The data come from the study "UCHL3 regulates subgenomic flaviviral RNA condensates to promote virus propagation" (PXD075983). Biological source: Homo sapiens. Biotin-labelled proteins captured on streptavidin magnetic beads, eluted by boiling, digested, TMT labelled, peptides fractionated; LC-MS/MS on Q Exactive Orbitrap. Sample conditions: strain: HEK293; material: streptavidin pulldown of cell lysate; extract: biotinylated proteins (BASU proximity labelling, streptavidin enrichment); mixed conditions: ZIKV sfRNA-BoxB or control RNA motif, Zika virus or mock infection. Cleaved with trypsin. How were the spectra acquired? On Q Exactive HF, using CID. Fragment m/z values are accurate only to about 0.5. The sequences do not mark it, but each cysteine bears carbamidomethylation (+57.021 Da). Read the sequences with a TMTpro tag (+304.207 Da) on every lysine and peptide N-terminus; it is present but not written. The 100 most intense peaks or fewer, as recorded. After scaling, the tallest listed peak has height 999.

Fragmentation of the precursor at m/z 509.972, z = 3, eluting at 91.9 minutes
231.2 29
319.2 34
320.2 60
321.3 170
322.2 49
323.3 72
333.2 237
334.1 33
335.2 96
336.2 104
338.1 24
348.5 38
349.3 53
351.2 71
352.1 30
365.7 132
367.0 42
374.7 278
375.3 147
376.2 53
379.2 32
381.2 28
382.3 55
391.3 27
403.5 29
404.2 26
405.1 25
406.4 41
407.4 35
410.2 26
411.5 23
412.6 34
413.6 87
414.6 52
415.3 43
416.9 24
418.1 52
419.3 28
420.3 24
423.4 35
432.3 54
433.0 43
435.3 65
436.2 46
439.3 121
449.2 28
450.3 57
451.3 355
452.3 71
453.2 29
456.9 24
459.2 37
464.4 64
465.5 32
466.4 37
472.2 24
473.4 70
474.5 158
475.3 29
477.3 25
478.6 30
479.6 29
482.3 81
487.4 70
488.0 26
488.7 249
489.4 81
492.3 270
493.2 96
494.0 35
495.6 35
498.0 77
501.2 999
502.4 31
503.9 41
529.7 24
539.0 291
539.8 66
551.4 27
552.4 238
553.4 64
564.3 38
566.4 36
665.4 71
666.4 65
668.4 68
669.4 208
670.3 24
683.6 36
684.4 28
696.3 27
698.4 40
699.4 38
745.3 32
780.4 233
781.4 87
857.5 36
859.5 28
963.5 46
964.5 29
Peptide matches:
#1 NFVDPVTK [98%]
Elemental formula: C58[13C]14H116N12[15N]4O19
Cleavages seen: 6 of 7
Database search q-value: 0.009
Source protein: Desmoplakin (DSP, P15924)
Organism: Homo sapiens
Precursor neutral mass: 1526.894 Da
Residues the ladder does not order: N1-F2
Fragment assignments: 451.3 y1 | 552.4 y2 | 374.7 y4^2 | 566.4 b2 | 665.4 b3 | 333.2 b3^2 | 780.4 b4 | 439.3 b5^2 | 488.7 b6^2 | 365.7 y4-H2O^2 | 452.3 y1 13C | 553.4 y2 13C | 781.4 b4 13C